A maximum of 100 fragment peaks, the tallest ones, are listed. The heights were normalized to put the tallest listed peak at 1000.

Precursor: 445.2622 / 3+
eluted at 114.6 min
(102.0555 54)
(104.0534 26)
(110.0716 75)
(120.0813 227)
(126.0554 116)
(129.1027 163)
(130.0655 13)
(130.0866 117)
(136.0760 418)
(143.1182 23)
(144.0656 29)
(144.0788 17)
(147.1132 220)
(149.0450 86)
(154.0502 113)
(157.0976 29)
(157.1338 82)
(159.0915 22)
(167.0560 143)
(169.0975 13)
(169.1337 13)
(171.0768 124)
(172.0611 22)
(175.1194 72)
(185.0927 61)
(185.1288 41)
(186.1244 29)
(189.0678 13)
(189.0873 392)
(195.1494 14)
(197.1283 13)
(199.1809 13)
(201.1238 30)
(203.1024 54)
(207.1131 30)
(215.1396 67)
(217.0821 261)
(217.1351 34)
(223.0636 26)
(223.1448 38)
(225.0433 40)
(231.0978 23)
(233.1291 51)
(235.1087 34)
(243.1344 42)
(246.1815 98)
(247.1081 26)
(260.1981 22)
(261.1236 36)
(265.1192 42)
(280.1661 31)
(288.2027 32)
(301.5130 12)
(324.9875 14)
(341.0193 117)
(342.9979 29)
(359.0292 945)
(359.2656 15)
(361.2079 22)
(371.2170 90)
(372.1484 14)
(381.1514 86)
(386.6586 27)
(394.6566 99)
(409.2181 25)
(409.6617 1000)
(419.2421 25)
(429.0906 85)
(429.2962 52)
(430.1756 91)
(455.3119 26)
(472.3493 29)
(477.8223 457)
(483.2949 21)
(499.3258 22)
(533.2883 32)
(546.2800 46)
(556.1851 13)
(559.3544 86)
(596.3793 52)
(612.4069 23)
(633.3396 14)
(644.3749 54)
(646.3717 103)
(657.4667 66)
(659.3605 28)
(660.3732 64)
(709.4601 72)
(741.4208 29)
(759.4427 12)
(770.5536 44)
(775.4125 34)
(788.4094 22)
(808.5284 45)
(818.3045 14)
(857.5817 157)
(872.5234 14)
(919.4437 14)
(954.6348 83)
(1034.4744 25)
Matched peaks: y1 at 147.1132 | y2 at 246.1815 | y3 at 359.2656 | y4 at 472.3493 | y5 at 657.4667 | y6 at 770.5536 | y7 at 857.5817 | y7^2 at 429.2962 | y8 at 954.6348 | y8^2 at 477.8223 | y9^2 at 559.3544 | b2 at 217.0821 | y1-18 at 129.1027 | y1-17 at 130.0866 | a2 at 189.0873 | int. PSIK[Carbamidomethyl] at 483.2949 | int. SIK[Carbamidomethyl]L at 499.3258 | int. PSIK[Carbamidomethyl]L at 596.3793 | int. PSIK[Carbamidomethyl]LI at 709.4601 | imm E at 102.0555 | imm Y at 136.0760
Best candidate: SEYPSIK[Carbamidomethyl]LIVK (prob. 0.90)
Elemental formula: C62H104N14O18
Theoretical neutral mass: 1332.7653 Da
Mass error: -0.4 ppm
Share of listed intensity explained: 35%
Protein match: NPC intracellular cholesterol transporter 2 (NPC2, Q5ZJS7)
Organism: Gallus gallus
Precursor neutral mass: 1332.765 Da
Residues whose order the peaks leave open: S1-E2

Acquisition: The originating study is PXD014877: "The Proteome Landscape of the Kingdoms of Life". Sample conditions: organism: Gallus gallus; fraction: high-pH fraction 7. Proteins were subjected to digestion with trypsin. The mass spectrometer used was Q Exactive, with HCD as the fragmentation method.